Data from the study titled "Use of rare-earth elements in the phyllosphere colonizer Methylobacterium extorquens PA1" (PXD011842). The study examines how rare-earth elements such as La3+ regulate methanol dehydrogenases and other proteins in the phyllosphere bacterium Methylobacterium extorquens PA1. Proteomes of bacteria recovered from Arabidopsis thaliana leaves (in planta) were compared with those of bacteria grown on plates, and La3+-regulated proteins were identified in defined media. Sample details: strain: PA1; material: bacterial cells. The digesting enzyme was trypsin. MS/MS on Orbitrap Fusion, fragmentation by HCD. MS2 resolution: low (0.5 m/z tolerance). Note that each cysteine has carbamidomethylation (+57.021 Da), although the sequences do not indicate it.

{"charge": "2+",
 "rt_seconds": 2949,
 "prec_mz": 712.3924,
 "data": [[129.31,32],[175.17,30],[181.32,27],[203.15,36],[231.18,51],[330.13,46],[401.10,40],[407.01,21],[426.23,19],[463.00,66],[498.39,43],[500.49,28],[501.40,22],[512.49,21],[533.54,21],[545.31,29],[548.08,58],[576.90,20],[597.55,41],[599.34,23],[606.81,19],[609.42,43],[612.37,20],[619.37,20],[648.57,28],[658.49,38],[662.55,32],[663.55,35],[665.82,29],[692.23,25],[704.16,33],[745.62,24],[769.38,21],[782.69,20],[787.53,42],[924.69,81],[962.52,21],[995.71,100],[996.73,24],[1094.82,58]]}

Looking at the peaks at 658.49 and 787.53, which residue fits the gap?
The gap amounts to 129.04; the matching residue is glutamate (E) at residue mass 129.04.

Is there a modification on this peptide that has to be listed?
No.

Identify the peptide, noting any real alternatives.
VMVVAHELGLAER (prob. 0.99)

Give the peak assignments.
y1 at 175.17, a2 at 203.15, b2 at 231.18, b3 or y6(2+) at 330.13, y8(2+) at 463.00, y9(2+) at 498.39, b5 at 500.49, y5 at 545.31, y10(2+) at 548.08, y11(2+) at 597.55, b6-H2O at 619.37, y6 at 658.49, y7-H2O at 769.38, y7 at 787.53, y8 at 924.69, y9 at 995.71, y9 M+1 at 996.73, y10 at 1094.82